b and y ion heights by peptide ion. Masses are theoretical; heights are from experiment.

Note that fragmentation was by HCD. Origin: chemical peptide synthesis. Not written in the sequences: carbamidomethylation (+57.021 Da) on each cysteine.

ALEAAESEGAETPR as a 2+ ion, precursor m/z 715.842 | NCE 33
<pre>
175.119 (90) = y1
185.128 (750) = b2
272.172 (360) = y2
314.171 (520) = b3
373.219 (270) = y3
385.208 (280) = b4
456.245 (160) = b5
502.262 (150) = y4
573.299 (140) = y5
585.288 (60) = b6
623.781 (20) = y12^2+
630.321 (730) = y6
672.320 (30) = b7
759.363 (360) = y7
846.395 (1000) = y8
975.438 (780) = y9
1046.475 (760) = y10
1117.512 (560) = y11
1246.555 (280) = y12
</pre>

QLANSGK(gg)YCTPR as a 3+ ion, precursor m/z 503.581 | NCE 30
<pre>
175.119 (70) = y1
242.150 (50) = b2
267.129 (40) = y4^2+
272.172 (280) = y2
313.187 (30) = b3
348.660 (110) = y5^2+
373.219 (360) = y3
469.729 (130) = y6^2+
498.240 (140) = y7^2+
514.262 (10) = b5
533.250 (810) = y4
541.756 (190) = y8^2+
568.761 (30) = b9^2+
571.283 (100) = b6
598.777 (110) = y9^2+
634.296 (130) = y10^2+
690.838 (30) = y11^2+
696.313 (1000) = y5
938.451 (60) = y6
995.473 (70) = y7
1082.505 (60) = y8
</pre>

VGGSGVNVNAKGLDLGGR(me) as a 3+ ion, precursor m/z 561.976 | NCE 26
<pre>
157.097 (100) = b2
214.119 (50) = b3
301.151 (30) = b4
303.178 (20) = y3
358.172 (20) = b5
415.248 (20) = y8^2+
416.262 (50) = y4
450.767 (10) = y9^2+
457.241 (10) = b6
507.788 (50) = y10^2+
531.289 (30) = y5
557.322 (40) = y11^2+
571.283 (10) = b7
614.344 (200) = y12^2+
663.878 (70) = y13^2+
692.389 (250) = y14^2+
701.394 (60) = y7
735.905 (120) = y15^2+
764.416 (420) = y16^2+
792.926 (1000) = y17^2+
829.489 (20) = y8
900.526 (10) = y9
1014.569 (20) = y10
</pre>

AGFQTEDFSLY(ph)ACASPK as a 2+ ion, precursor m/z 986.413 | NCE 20
<pre>
244.166 (340) = y2
276.134 (90) = b3
331.198 (300) = y3
404.193 (240) = b4
505.241 (250) = b5
562.265 (80) = y5
633.302 (300) = y6
634.283 (280) = b6
749.310 (310) = b7
848.850 (270) = y14^2+
876.332 (440) = y7
896.378 (390) = b8
922.384 (390) = y15^2+
983.411 (90) = b9
989.416 (220) = y8
1076.448 (1000) = y9
1096.495 (110) = b10
1223.517 (410) = y10
1338.544 (540) = y11
1339.524 (200) = b11
1467.586 (270) = y12
1568.634 (390) = y13
</pre>

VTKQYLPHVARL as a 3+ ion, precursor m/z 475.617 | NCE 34
<pre>
132.102 (200) = y1
201.123 (330) = b2
288.203 (30) = y2
298.187 (200) = y5^2+
346.714 (480) = y6^2+
359.240 (160) = y3
457.277 (50) = b4
458.309 (340) = y4
484.272 (20) = b8^2+
484.787 (60) = y8^2+
548.817 (70) = y9^2+
595.367 (220) = y5
612.864 (100) = y10^2+
620.340 (40) = b5
663.388 (60) = y11^2+
692.420 (1000) = y6
805.504 (170) = y7
968.568 (190) = y8
1096.626 (120) = y9
</pre>

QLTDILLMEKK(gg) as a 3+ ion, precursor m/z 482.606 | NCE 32
<pre>
242.150 (170) = b2
261.156 (410) = y1
325.171 (50) = y4^2+
389.251 (310) = y2
458.225 (290) = b4
518.293 (320) = y3
571.309 (380) = b5
593.331 (120) = b10^2+
649.334 (1000) = y4
684.393 (160) = b6
762.418 (700) = y5
875.502 (130) = y6
</pre>

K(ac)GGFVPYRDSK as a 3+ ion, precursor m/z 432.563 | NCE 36
<pre>
147.113 (140) = y1
228.134 (130) = b2
234.145 (190) = y2
285.156 (420) = b3
383.198 (180) = y6^2+
432.224 (90) = b4
432.732 (10) = y7^2+
505.273 (40) = y4
668.336 (170) = y5
765.389 (1000) = y6
864.457 (60) = y7
</pre>

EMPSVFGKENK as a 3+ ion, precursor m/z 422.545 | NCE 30
<pre>
147.113 (290) = y1
261.090 (50) = b2
288.161 (20) = y5^2+
361.695 (180) = y6^2+
411.229 (90) = y7^2+
454.745 (210) = y8^2+
503.272 (1000) = y9^2+
518.293 (70) = y4
575.315 (450) = y5
722.383 (760) = y6
821.452 (310) = y7
908.484 (470) = y8
</pre>

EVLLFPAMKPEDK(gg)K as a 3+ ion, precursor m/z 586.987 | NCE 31
<pre>
147.113 (40) = y1
229.118 (150) = b2
342.202 (90) = b3
389.251 (190) = y2
429.738 (20) = y6^2+
455.286 (20) = b4
495.258 (20) = y7^2+
504.278 (30) = y3
530.776 (50) = y8^2+
579.303 (1000) = y9^2+
633.320 (10) = y4
652.837 (550) = y10^2+
709.379 (140) = y11^2+
730.373 (340) = y5
765.921 (200) = y12^2+
858.468 (80) = y6
989.508 (60) = y7
1060.546 (50) = y8
1157.598 (120) = y9
1304.667 (10) = y10
</pre>